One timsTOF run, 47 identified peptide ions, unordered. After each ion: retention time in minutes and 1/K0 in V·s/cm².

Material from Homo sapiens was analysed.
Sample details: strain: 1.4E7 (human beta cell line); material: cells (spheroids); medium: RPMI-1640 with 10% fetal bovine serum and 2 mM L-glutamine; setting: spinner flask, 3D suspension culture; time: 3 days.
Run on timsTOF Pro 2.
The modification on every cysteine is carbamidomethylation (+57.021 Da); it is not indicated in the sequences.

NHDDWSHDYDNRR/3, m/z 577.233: 7.9 min, 1/K0 0.810
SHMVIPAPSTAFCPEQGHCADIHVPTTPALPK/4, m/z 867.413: 30.2 min, 1/K0 1.077
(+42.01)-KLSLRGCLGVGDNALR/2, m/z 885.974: 25.7 min, 1/K0 1.189
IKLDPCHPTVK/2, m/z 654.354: 12.0 min, 1/K0 0.945
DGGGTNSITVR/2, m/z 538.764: 10.2 min, 1/K0 0.841
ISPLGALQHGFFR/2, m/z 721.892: 34.8 min, 1/K0 1.037
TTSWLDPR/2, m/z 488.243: 21.7 min, 1/K0 0.815
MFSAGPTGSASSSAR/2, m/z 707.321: 12.4 min, 1/K0 0.968
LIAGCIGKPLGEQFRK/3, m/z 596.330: 20.6 min, 1/K0 0.885
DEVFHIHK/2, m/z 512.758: 11.8 min, 1/K0 0.788
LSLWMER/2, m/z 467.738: 29.9 min, 1/K0 0.784
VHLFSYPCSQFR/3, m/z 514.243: 26.3 min, 1/K0 0.759
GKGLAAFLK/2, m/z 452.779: 22.0 min, 1/K0 0.787
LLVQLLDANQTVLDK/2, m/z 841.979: 37.6 min, 1/K0 1.098
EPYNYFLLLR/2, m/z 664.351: 39.8 min, 1/K0 0.954
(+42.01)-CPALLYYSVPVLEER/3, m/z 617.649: 34.3 min, 1/K0 0.817
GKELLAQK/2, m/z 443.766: 6.4 min, 1/K0 0.780
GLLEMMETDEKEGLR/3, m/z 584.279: 33.5 min, 1/K0 0.827
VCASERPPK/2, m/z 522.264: 5.1 min, 1/K0 0.834
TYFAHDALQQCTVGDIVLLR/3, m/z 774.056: 35.0 min, 1/K0 1.016
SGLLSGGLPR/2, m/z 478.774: 24.0 min, 1/K0 0.808
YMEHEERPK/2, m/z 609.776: 5.0 min, 1/K0 0.891
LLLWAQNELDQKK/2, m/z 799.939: 29.8 min, 1/K0 1.090
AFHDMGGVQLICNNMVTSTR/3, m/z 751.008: 30.4 min, 1/K0 0.893
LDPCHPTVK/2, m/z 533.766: 9.0 min, 1/K0 0.847
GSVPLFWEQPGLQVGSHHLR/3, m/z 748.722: 32.0 min, 1/K0 0.915
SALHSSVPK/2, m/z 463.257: 8.9 min, 1/K0 0.812
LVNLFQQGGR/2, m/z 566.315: 26.9 min, 1/K0 0.851
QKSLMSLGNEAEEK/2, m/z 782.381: 37.4 min, 1/K0 1.022
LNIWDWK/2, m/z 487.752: 35.7 min, 1/K0 0.767
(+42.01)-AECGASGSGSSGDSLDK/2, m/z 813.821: 10.4 min, 1/K0 1.064
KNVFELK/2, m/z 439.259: 15.1 min, 1/K0 0.794
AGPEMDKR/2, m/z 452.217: 4.7 min, 1/K0 0.762
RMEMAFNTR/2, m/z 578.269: 14.5 min, 1/K0 0.876
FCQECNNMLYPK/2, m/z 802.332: 19.9 min, 1/K0 1.066
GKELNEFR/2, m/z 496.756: 9.2 min, 1/K0 0.838
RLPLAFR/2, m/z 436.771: 20.6 min, 1/K0 0.790
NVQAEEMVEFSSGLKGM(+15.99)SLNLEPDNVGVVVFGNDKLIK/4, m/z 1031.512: 39.7 min, 1/K0 1.230
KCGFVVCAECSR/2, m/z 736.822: 13.0 min, 1/K0 0.975
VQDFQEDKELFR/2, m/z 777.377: 21.8 min, 1/K0 1.046
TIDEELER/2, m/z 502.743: 13.6 min, 1/K0 0.833
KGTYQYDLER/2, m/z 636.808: 12.0 min, 1/K0 0.943
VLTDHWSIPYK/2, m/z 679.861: 26.7 min, 1/K0 0.978
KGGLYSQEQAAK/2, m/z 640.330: 6.6 min, 1/K0 0.958
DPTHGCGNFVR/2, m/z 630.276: 10.0 min, 1/K0 0.920
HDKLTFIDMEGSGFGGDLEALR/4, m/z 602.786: 35.5 min, 1/K0 0.896
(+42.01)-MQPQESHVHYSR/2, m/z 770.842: 10.5 min, 1/K0 1.022